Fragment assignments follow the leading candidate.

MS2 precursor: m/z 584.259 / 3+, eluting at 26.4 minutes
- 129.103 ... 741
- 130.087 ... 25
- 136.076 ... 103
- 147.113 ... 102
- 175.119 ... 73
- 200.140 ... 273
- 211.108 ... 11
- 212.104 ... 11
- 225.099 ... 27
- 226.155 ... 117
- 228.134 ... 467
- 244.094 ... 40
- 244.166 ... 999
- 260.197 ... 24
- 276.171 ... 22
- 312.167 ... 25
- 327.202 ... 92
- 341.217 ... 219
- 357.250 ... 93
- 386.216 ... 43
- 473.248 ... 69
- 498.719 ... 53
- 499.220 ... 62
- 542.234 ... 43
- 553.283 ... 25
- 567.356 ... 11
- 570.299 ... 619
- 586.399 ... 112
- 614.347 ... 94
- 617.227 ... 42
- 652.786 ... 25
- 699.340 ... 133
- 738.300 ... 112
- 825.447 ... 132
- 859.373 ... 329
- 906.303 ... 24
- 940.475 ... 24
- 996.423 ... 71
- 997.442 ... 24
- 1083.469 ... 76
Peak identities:
* 175.119 = y1
* 386.216 = y4
* 473.248 = y5
* 570.299 = y6
* 699.340 = y7
* 859.373 = y8
* 996.423 = y9
* 498.719 = y9(2+)
* 1083.469 = y10
* 542.234 = y10(2+)
* 738.300 = y14(2+)
* 276.171 = b2
* 312.167 = y3-NH3
* 212.104 = int. GPG
* 136.076 = imm Y
* 499.220 = y9(2+) 13C
Assignment: FKGDGYSHC[Carbamidomethyl]EPSGPGR (confidence 0.99)
PTMs: carbamidomethylation on C9; Elemental formula: C74H107N23O25S; Matched intensity: 33%; Bonds covered: 9 of 15; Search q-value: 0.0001; Precursor neutral mass: 1749.755 Da

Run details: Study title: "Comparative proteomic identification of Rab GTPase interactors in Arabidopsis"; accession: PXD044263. Sampled organism(s): Arabidopsis thaliana. The sample: strain: Col-0; material: roots; treatment: naphthyl acetic acid; dose: 5 µM; time: 3 days after treatment (17 days growth); medium: 0.3x Murashige and Skoog, 1% sucrose, liquid; extract: anti-GFP co-immunoprecipitation of crosslinked microsomes. enzyme=trypsin. Instrument for these spectra: Q Exactive.